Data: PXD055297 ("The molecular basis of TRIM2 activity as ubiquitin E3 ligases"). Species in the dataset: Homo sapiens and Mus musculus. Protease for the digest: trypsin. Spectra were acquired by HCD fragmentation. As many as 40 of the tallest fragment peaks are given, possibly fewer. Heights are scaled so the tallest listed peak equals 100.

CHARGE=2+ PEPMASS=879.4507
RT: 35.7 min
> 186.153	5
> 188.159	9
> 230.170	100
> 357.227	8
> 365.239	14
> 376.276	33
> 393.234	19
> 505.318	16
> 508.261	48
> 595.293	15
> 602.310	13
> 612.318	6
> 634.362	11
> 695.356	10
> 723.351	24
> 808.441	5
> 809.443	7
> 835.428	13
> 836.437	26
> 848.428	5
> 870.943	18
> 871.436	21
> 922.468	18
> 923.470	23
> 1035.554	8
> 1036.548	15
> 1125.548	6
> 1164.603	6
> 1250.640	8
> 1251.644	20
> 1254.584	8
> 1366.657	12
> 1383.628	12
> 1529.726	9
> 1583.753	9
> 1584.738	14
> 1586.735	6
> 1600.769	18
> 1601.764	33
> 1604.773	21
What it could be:
1. [TMT6plex]-YDSQLSSNEEK[TMT6plex] 99%
Molecular formula: C69[13C]8H122N16[15N]2O28
Calculated mass: 1756.8885 Da
Error: -0.9 ppm
Intensity explained: 59%
Cleavages seen: 9 of 10
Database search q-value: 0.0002
Source protein: Zinc transporter ZIP6 (Slc39a6, Q8C145)
Location: 483-493
Organism: Mus musculus
Stretches of unproven order: S7-N8
Fragment matches:
230.17: whole tag
508.26: b2
376.28: y1
836.44: b5
723.35: b4
923.47: b6
393.23: b1
870.94: p-NH3^2+
922.47: y6
505.32: y2
595.29: b3
365.24: a1
634.36: y3
695.36: a4
1250.64: y9
1035.55: y7
808.44: a5